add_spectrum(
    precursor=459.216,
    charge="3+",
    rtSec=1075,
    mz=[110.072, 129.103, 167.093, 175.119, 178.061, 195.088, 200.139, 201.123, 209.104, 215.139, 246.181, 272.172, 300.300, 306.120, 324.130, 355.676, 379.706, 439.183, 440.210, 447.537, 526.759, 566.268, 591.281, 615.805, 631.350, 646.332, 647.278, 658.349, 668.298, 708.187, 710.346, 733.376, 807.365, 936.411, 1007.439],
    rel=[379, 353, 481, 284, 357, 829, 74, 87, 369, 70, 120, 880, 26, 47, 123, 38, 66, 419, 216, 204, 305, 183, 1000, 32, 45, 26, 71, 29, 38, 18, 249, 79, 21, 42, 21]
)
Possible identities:
#1 GHEVERENYSR, probability 0.90
Molecular formula: C56H86N20O21
Cleavages seen: 5 of 10
Protein: Probable JmjC domain-containing histone demethylation protein 2C (Jmjd1c, Q69ZK6)
Location: 854-864
Stretches of unproven order: V4-R6, E7-S10
Matched peaks: 110.072 (imm. H), 167.093 (a2), 175.119 (y1), 195.088 (b2), 306.120 (b3-H2O), 324.130 (b3), 440.210 (y10+++), 526.759 (y8++), 591.281 (y9++), 668.298 (y5), 936.411 (y7-NH3)

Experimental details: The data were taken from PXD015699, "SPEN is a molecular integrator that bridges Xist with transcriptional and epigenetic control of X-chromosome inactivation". The sample originates from Mus musculus. Experimental condition: material: nuclear extract; extract: GFP-trap immunoprecipitate. The digesting enzyme was trypsin. Data were collected with HCD fragmentation on Q Exactive HF-X.